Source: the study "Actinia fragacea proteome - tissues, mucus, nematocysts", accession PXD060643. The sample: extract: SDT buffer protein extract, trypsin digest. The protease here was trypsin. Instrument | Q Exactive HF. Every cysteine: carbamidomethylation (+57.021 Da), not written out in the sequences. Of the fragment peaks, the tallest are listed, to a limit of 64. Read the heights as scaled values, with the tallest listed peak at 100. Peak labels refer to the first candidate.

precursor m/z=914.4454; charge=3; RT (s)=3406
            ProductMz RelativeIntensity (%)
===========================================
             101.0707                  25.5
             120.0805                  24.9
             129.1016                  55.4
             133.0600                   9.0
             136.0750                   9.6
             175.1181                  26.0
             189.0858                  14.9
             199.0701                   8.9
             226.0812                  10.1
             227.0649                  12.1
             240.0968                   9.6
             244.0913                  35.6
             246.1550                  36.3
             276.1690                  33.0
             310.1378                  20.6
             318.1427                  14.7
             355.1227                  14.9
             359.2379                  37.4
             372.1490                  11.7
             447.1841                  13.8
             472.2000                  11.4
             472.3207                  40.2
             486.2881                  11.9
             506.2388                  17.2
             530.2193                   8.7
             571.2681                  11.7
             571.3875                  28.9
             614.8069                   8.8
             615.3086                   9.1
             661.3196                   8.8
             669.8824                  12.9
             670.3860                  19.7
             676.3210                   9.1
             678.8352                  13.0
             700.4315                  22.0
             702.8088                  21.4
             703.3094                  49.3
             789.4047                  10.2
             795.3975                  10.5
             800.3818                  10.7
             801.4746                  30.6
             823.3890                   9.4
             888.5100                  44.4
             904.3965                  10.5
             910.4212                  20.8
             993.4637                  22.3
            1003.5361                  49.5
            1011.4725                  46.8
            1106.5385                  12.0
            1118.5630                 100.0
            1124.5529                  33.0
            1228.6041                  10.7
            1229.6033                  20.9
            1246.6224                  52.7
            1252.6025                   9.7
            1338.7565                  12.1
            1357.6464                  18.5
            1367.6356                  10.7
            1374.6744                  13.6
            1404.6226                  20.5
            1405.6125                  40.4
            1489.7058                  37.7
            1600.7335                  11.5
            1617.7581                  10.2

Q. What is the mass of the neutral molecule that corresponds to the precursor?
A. From (m/z − 1.00728) × 3 we get 2740.314 Da.

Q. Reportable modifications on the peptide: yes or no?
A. No modifications to list.

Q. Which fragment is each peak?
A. 175.1181 is y1, 246.1550 is y2, 359.2379 is y3, 472.3207 is y4, 571.3875 is y5, 700.4315 is y6, 801.4746 is y7, 888.5100 is y8, 1003.5361 is y9, 1118.5630 is y10, 1246.6224 is y11, 1374.6744 is y12, 1489.7058 is y13, 1617.7581 is y14, 189.0858 is b2, 795.3975 is b7, 910.4212 is b8, 1011.4725 is b9, 506.2388 is b9^2+, 1124.5529 is b10, 1252.6025 is b11, 1367.6356 is b12, 1228.6041 is y11-H2O, 1229.6033 is y11-NH3, 614.8069 is y11-H2O^2+, 1357.6464 is y12-NH3, 678.8352 is y12-H2O^2+, 1600.7335 is y14-NH3, 800.3818 is y14-H2O^2+, 318.1427 is b3-H2O, 993.4637 is b9-H2O, 1106.5385 is b10-H2O, 244.0913 is int(QD), 276.1690 is int(FK), 372.1490 is int(QDQ), 447.1841 is int(PSFD), 661.3196 is int(PSFDTI), 101.0707 is imm Q, 120.0805 is imm F, 615.3086 is y11-H2O^2+ isotope

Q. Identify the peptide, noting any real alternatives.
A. STFKPSFDTIQDQQDDSTEVLLAR
Estimated probability: 0.99
Alternatives: none found